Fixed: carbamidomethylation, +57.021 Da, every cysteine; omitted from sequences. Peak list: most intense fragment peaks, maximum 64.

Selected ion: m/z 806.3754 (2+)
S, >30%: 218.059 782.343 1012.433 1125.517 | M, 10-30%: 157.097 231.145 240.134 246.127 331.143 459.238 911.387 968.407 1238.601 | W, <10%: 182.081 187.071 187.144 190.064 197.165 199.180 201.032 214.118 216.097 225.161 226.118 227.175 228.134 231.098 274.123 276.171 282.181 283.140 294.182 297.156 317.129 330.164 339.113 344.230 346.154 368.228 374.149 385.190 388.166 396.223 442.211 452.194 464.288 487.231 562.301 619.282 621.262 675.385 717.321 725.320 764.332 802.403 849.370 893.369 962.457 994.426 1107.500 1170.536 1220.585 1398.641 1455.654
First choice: GVGCLITEGSRGEGGY (confidence 99%)
Modified residues: only the fixed ones; Elemental formula: C66H106N20O25S; Error: +0.2 ppm; Explained intensity: 73%; Backbone bonds with an ion: 9 of 15; Source protein: Succinate dehydrogenase [ubiquinone] flavoprotein subunit, mitochondrial (sdha-2, O44954); Residues: 276-291; Organism: Caenorhabditis elegans; Neutral mass: 1610.736 Da; Residues the ladder does not order: G1-V2, S10-G15
Peaks accounted for: y1 +Y = 182.08, y7 = 725.32, y8 +G = 782.34, y9 +E = 911.39, y10 +T = 1012.43, y11 +I = 1125.52, y12 +L = 1238.60, y13 +C = 1398.64, y14 +G = 1455.65, b2 +GV = 157.10, b3 +G = 214.12, b4 +C = 374.15, b5 +L = 487.23, y6-NH3 = 621.26, y8-H2O = 764.33, y9-H2O = 893.37, y10-H2O = 994.43, y11-H2O = 1107.50, y12-H2O = 1220.59, a4 = 346.15, a5 = 459.24, internal-EG = 187.07, internal-GC-CO = 190.06, internal-LI-CO = 199.18, internal-GC = 218.06, internal-LI = 227.18, internal-TE = 231.10, internal-CL-CO = 246.13, internal-CL = 274.12, internal-VGC = 317.13, internal-GCL = 331.14

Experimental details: The biological material was derived from Caenorhabditis elegans. Sample details: strain: syp-4::ha(ie29); gfp::cosa-1(meIs8); genotype: HA-tagged SYP-4, GFP-tagged COSA-1; material: meiotic nuclei from germline; time: young adult (48 hours after L1); medium: peptone-enriched nematode growth medium with E. coli OP50; treatment: bait: anti-HA antibody (SYP-4::HA); extract: anti-HA immunoprecipitation, in-gel digestion. The peptides result from digestion with chymotrypsin.